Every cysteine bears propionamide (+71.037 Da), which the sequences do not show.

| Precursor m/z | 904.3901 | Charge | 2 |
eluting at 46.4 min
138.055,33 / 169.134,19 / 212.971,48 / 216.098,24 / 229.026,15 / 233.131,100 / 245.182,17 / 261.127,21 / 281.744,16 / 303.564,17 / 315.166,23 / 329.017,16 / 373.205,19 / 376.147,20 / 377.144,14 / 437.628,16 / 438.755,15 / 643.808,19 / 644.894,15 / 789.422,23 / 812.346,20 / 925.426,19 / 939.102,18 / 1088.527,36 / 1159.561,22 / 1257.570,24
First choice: M[+15.9949]IDTGDAYIYM[+15.9949]EPEK (90%)
Chemical formula: C78H118N16O29S2 | Theoretical neutral mass: 1806.7692 Da | Backbone bonds with an ion: 5 of 14 | Protein match: Leucine--tRNA ligase, cytoplasmic (LARS1, A0A3S5ZPT9) | Location: 498-512 | Species: Bos taurus | Residues whose order the peaks leave open: M1-I2, T4-Y8, Y10-E12, P13-K15
Fragment assignments: 233.131: a2 | 261.127: b2 | 812.346: y6 | 376.147: b3 | 925.426: y7 | 373.205: y3

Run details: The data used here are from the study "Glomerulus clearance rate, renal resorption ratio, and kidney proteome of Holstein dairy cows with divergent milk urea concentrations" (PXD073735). Sample organism: Bos taurus. Sample conditions: strain: German Holstein; material: kidney cortex and medulla; medium: total mixed ration, 15% crude protein. Proteins were subjected to digestion with trypsin. The peptides were measured on Q Exactive HF.